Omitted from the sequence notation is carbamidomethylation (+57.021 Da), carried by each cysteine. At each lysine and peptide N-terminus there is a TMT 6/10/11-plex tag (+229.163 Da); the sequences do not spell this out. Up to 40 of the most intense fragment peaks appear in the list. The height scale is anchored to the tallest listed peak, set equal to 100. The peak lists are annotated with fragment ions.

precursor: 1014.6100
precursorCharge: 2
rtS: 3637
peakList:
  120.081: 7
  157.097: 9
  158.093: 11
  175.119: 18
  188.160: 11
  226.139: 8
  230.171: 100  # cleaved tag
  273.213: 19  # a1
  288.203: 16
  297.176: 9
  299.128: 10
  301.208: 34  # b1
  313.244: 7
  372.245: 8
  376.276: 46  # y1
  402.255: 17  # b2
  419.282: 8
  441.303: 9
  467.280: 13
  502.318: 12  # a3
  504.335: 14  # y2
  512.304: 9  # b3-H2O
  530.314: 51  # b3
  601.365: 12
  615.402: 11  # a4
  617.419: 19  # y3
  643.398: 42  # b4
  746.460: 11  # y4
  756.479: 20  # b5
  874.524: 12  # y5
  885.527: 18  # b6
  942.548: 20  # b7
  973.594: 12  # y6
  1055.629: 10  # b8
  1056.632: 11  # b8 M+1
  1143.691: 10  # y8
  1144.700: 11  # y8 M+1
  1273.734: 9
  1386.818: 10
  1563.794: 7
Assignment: ATQLLEGLVQELQK
Posterior probability: 99%
Elemental formula: C85[13C]8H160N20[15N]2O27
Calculated monoisotopic mass: 2027.2032 Da
Precursor mass error: +1.1 ppm
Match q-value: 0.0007
Precursor neutral mass: 2027.205 Da
Order not shown by the fragments: none

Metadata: The sample originates from Mus musculus. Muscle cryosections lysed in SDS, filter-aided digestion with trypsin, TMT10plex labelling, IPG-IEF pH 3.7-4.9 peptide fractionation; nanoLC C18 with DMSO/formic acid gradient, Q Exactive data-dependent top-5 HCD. Recorded for this sample: strain: C57BL/6 background; material: tibialis anterior muscle; health: mixed: healthy and Duchenne muscular dystrophy models; time: 16 weeks of age; multiplexed genotypes: wild type, mdx, mdx52 (3 mice each); fraction: IEF fraction 55. Digestion protease: trypsin. The instrument in this experiment was Q Exactive; ions were fragmented by HCD.